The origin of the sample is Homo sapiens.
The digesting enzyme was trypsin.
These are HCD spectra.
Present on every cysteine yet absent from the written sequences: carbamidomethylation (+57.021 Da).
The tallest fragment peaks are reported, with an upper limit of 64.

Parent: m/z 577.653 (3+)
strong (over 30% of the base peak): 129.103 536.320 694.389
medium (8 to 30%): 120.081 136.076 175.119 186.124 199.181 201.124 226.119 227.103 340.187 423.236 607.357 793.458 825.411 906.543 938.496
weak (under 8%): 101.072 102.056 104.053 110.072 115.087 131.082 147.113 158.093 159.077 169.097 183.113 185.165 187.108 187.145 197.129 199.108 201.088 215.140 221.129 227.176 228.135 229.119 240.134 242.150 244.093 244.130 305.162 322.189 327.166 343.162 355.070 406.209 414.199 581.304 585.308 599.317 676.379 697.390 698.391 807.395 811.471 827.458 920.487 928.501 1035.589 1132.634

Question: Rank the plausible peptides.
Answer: GKSPQTPELVSALTFR
Assignment confidence: almost certain, 99%

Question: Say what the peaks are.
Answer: 694.39: y6; 536.32: y4; 607.36: y5; 793.46: y7; 423.24: y3; 938.50: b9; 175.12: y1; 825.41: b8; 227.10: int. PE; 120.08: F immonium; 186.12: b2; 340.19: int. PEL; 906.54: y8; 226.12: int. PQ; 101.07: Q immonium; 599.32: b6; 199.11: int. TP; 215.14: int. LT; 414.20: int. SPQT; 322.19: y2; 327.17: int. PQT; 581.30: b6-H2O; 159.08: int. SA; 131.08: int. SA-CO; 158.09: y1-NH3; 305.16: y2-NH3; 676.38: y6-H2O; 1132.63: y10; 920.49: b9-H2O; 187.15: int. LT-CO; 102.06: E immonium; 1035.59: y9; 197.13: int. LT-H2O; 406.21: y3-NH3; 187.11: int. VS; 807.40: b8-H2O; 169.10: b2-NH3